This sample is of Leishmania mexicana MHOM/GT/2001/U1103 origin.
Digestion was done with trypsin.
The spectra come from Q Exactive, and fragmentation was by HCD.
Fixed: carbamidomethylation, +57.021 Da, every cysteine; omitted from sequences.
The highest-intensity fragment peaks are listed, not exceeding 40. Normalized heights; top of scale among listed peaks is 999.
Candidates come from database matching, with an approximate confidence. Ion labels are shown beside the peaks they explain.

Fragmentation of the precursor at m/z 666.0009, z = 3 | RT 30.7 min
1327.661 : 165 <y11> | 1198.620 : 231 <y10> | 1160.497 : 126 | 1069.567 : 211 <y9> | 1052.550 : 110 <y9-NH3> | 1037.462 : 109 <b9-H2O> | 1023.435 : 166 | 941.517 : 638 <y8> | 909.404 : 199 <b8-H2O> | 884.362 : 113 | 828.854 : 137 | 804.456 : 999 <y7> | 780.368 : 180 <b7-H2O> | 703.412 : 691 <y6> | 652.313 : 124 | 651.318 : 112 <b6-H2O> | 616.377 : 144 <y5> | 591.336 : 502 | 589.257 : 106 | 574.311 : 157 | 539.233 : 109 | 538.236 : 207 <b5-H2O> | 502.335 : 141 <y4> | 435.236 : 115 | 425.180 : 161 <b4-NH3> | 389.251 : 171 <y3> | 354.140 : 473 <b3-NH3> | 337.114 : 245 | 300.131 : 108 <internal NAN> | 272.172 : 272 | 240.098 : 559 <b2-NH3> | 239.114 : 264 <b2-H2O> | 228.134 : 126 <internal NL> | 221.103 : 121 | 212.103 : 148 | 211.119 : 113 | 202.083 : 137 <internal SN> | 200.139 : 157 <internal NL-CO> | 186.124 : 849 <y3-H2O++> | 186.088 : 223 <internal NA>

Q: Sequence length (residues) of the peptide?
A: It contains 17 residues.

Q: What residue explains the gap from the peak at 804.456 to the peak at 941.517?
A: Spacing 137.061 -> histidine (H), residue mass 137.059.

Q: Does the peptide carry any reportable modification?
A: No, nothing to report.

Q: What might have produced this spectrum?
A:
#1 QQNANLEEQHTSNLTLR - high